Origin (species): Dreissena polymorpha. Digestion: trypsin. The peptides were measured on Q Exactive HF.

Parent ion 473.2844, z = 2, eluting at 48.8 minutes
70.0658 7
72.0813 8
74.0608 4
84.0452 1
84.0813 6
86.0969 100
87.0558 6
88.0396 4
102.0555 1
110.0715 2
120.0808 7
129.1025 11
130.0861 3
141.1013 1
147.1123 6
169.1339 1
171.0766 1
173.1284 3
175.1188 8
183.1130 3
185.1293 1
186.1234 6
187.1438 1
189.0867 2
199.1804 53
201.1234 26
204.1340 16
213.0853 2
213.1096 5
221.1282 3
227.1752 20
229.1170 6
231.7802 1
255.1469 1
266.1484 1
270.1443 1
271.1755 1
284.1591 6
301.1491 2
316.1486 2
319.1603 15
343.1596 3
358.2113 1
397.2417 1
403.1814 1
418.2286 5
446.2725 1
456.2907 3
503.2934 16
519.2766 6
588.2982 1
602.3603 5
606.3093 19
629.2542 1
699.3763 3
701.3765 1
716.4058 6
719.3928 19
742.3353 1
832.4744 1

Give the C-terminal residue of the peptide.
Lysine, written K.

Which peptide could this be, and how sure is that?
LLISTVDGK (high)

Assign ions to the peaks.
147.1123  y1
204.1340  y2
319.1603  y3
418.2286  y4
519.2766  y5
606.3093  y6
719.3928  y7
832.4744  y8
227.1752  b2
129.1025  y1-H2O
130.0861  y1-NH3
186.1234  y2-H2O
301.1491  y3-H2O
588.2982  y6-H2O
701.3765  y7-H2O
199.1804  a2
171.0766  int(ST-H2O)
173.1284  int(IS-CO)
183.1130  int(IS-H2O)
189.0867  int(ST)
201.1234  int(IS)
316.1486  int(TVD)
403.1814  int(STVD)
72.0813  imm(V)
74.0608  imm(T)
84.0813  imm(K-NH3)
86.0969  imm(L/I)
88.0396  imm(D)
Likely also present: DLNVGSAIR, charge 2, m/z 472.76; its peaks: y1 175.1188, b2 229.1170, b3 343.1596, y4 446.2725, y5 503.2934, y6 602.3603, y7 716.4058